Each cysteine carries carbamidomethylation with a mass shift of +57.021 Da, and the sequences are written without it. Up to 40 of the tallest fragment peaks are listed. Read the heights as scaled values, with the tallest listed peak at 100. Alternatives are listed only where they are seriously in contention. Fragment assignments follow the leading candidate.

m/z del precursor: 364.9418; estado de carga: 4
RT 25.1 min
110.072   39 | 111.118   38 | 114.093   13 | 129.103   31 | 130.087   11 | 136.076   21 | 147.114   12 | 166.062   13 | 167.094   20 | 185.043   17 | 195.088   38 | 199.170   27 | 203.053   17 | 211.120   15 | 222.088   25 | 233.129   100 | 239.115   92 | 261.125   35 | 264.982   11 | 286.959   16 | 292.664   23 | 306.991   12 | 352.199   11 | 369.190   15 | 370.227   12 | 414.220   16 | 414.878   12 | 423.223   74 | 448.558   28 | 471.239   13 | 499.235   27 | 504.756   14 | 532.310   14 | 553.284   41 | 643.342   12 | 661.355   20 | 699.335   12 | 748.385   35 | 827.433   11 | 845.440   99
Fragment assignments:
- immonium H, 110.072
- y1-H2O, 129.103
- y1-NH3, 130.087
- immonium Y, 136.076
- y1, 147.114
- int(TH-CO), 211.120
- int(PY-CO), 233.129
- int(TH), 239.115
- int(PY), 261.125
- b3, 352.199
- y9^3, 369.190
- y7-H2O^2, 414.220
- y10^3, 414.878
- y7^2, 423.223
- y11^3, 448.558
- int(THPY), 499.235
- y8^2, 504.756
- y4, 532.310
- y9^2, 553.284
- y5-H2O, 643.342
- y5, 661.355
- int(PSEEQK), 699.335
- y6, 748.385
- y7-H2O, 827.433
- y7, 845.440
Best match: LTHPYPSEEQKK (firm, 99%)
Mods: none
Formula: C65H101N17O21
Calculated mass: 1455.7358 Da
Explained intensity: 73%
Bond coverage: 9 of 11

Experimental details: The origin of the sample is Homo sapiens. Fragmentation by HCD.